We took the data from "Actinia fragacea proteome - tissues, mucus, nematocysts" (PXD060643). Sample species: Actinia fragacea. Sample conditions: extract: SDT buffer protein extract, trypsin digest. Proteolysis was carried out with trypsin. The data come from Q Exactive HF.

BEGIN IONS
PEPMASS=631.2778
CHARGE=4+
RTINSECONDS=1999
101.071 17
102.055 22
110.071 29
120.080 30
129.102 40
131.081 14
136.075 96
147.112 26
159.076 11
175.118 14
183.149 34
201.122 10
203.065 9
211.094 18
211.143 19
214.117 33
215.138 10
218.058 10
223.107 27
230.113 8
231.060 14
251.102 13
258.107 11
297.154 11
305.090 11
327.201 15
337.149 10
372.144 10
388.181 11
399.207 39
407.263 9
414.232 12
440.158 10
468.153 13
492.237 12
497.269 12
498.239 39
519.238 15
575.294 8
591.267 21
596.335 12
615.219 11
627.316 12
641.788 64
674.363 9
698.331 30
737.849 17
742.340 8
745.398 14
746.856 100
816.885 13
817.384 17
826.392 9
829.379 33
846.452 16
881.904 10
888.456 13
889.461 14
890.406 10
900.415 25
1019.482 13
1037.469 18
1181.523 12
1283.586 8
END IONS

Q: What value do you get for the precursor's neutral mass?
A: The m/z less the proton mass (1.00728), all multiplied by 4, is 2521.082 Da.

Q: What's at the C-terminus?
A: The residue is arginine (R).

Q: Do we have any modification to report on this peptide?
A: Yes, it has carbamidomethylation on C4.

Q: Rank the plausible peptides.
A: YSGC[+57.0215]FQEGTPLTGSHASDLDHSR, 99%

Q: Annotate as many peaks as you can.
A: 746.856 y(14) 2+ | 136.075 immonium Y | 641.788 y(12) 2+ | 399.207 y(3) | 498.239 y(14) 3+ | 183.149 internal-PL-CO | 829.379 y(7) | 120.080 immonium F | 698.331 y(13) 2+ | 110.071 immonium H | 223.107 a(2) | 900.415 y(8) | 102.055 immonium E | 591.267 y(11) 2+ | 211.143 internal-PL | 1037.469 y(9) | 101.071 immonium Q | 737.849 y(14)-H2O 2+ | 817.384 y(16)-NH3 2+ | 519.238 y(9) 2+ | 175.118 y(1) | 131.081 internal-GT-CO | 251.102 b(2) | 816.885 y(16)-H2O 2+ | 468.153 b(4) | 1181.523 y(11) | 627.316 y(5) | 305.090 internal-SGC[+57.0215] | 615.219 b(5) | 258.107 internal-QE | 159.076 internal-GT | 440.158 a(4) | 890.406 y(17) 2+ | 218.058 internal-GC[+57.0215] | 881.904 y(17)-NH3 2+ | 215.138 internal-LT | 203.065 internal-SD | 230.113 internal-QE-CO | 742.340 y(6)

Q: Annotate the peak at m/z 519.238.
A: m/z 519.238 is assigned as y(9) 2+, that is, the last 9 residues (HASDLDHSR), charge 2+.

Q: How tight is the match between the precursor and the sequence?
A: The calculated m/z equals 631.2805; accordingly, the error equals -4.2 ppm.

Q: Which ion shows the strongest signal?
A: Assignment for m/z 746.856: y(14) 2+, i.e. the last 14 residues (PLTGSHASDLDHSR), charge 2+.